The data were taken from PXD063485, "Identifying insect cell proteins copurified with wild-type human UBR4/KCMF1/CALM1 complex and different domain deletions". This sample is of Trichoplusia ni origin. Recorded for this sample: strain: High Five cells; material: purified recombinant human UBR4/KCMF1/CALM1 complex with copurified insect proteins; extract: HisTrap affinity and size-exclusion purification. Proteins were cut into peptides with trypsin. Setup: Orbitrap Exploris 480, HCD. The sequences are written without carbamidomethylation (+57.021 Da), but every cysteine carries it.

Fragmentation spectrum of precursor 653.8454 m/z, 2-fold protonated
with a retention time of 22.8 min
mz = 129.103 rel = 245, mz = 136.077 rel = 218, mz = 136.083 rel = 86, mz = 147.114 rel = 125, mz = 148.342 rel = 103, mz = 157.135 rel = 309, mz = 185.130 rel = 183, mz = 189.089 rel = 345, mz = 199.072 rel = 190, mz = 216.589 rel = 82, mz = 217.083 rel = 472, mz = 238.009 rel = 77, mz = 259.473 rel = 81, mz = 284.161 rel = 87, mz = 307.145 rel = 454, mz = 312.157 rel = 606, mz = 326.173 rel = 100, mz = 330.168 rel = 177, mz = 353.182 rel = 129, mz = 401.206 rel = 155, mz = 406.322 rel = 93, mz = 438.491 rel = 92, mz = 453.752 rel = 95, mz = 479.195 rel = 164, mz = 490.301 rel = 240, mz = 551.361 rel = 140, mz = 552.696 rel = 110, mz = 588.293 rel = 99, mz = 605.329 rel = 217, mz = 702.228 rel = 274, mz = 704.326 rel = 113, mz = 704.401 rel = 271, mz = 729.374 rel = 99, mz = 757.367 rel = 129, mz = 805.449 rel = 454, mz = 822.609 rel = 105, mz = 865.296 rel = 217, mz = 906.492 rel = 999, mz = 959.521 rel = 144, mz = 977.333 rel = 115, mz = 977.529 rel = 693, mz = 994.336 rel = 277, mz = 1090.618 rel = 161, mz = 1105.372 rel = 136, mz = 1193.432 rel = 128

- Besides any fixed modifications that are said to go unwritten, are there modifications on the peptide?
  No, there is none to report.

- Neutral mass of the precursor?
  First m/z − 1.00728, then × 2: 1305.676 Da.

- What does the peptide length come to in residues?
  Length: 12 residues.

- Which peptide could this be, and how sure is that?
  DTLATTVDNTKK (confident, 99%)

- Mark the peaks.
  147.114 y1, 490.301 y4, 605.329 y5, 704.401 y6, 805.449 y7, 906.492 y8, 453.752 y8^2+, 977.529 y9, 1090.618 y10, 217.083 b2, 330.168 b3, 401.206 b4, 129.103 y1-H2O, 959.521 y9-H2O, 199.072 b2-H2O, 312.157 b3-H2O, 189.089 a2, 157.135 internal-LA-CO, 185.130 internal-LA

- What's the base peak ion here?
  It is y8 at m/z 906.492: the last 8 residues (TTVDNTKK), charge 1+.